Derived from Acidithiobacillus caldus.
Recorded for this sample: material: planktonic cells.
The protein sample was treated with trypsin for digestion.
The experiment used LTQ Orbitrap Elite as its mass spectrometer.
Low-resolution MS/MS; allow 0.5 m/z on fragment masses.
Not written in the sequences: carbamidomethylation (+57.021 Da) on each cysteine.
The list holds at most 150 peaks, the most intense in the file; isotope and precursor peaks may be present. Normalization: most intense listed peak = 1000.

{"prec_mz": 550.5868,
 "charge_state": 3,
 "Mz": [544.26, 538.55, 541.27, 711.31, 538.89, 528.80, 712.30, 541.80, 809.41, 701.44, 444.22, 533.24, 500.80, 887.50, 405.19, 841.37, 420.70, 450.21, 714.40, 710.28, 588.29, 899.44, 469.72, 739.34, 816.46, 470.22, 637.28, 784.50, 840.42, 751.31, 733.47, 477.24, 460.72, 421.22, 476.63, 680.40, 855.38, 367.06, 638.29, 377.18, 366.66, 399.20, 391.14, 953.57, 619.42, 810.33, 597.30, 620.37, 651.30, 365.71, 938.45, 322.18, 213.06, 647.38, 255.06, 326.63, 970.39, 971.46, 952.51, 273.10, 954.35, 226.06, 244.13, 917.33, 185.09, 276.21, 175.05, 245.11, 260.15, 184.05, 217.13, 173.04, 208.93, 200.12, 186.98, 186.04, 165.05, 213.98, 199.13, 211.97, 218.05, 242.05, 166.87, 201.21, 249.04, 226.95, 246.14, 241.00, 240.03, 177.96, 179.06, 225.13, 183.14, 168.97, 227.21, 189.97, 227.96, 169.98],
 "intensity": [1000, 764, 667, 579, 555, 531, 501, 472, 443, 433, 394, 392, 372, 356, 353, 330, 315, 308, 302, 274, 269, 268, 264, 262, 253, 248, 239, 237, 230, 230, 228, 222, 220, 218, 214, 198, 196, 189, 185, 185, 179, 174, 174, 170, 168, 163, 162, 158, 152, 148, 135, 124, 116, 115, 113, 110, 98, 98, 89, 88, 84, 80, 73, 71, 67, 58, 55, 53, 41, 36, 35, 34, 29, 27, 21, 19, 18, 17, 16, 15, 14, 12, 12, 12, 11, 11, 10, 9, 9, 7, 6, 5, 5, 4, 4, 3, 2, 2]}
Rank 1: ATAHWLEEN[Deamidated]GYTEK, fairly confident, 95%
PTMs: deamidation on N9
Formula: C73H104N18O26
Precursor mass error: +1.0 ppm
Intensity explained: 19%
Bonds covered: 8 of 13
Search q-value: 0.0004
Measured neutral mass: 1648.739 Da
Residues whose order the peaks leave open: A1-T2, H4-L6, G10-Y11, E13-K14
Marked peaks:
276.21 → y2
377.18 → y3
597.30 → y5
841.37 → y7
421.22 → y7^2
970.39 → y8
739.34 → y12^2
173.04 → b2
244.13 → b3
680.40 → b6
809.41 → b7
405.19 → b7^2
938.45 → b8
637.28 → b11^2
226.06 → b3-H2O
469.72 → b8^2 or y11^3
810.33 → b7 iso1